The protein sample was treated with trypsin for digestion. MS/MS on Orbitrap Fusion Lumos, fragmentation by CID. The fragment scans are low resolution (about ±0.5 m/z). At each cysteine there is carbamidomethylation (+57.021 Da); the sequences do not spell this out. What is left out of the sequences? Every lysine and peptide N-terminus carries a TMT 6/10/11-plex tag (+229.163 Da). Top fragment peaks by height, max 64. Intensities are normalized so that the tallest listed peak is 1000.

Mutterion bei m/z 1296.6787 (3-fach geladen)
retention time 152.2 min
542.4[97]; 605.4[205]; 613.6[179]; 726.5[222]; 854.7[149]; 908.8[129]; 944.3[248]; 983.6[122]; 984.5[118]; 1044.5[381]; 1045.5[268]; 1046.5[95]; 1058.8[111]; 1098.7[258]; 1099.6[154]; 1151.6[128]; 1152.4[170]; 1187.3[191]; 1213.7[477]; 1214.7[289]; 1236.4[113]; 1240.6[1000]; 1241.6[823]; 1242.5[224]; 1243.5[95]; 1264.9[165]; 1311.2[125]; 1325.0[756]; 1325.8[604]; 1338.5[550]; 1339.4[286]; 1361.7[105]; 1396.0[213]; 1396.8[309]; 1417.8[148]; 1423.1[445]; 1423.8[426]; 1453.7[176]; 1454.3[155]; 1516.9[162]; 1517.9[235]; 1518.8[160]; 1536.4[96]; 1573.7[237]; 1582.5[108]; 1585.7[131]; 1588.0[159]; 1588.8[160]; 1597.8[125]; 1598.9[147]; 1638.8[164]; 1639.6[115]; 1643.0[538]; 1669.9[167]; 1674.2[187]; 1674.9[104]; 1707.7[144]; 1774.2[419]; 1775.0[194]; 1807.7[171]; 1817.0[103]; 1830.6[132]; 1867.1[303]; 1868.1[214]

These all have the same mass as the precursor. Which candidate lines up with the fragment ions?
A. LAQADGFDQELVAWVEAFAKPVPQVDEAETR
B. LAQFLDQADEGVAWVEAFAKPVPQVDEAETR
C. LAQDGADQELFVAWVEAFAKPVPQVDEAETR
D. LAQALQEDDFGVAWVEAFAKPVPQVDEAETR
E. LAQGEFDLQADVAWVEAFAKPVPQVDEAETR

Answer: D (LAQALQEDDFGVAWVEAFAKPVPQVDEAETR). Matched b and y ion counts: 18 for A, 18 for B, 16 for C, 28 for D and 16 for E.

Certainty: high
Fragment annotation:
mz,ion
1240.6,y(11)
1241.6,y(11) isotope
1325.0,b(20)²⁺
1338.5,y(22)²⁺
1213.7,b(9)
1423.1,b(22)²⁺
1044.5,y(9)
1214.7,b(9) isotope
1045.5,y(9) isotope
1098.7,b(8)
944.3,y(15)²⁺
1517.9,y(25)²⁺
726.5,b(5)
1396.0,y(23)²⁺
605.4,y(5)
1674.2,y(28)²⁺
1453.7,y(24)²⁺
1264.9,y(21)²⁺
1638.8,y(27)²⁺
1516.9,b(12)
1588.8,b(13) isotope
1588.0,b(13)
1099.6,b(8) isotope
854.7,b(6)
1417.8,b(11)
1598.9,y(12) isotope
908.8,y(14)²⁺
1151.6,y(18)²⁺
1597.8,y(12)
983.6,b(7)
1236.4,y(20)²⁺
542.4,b(3)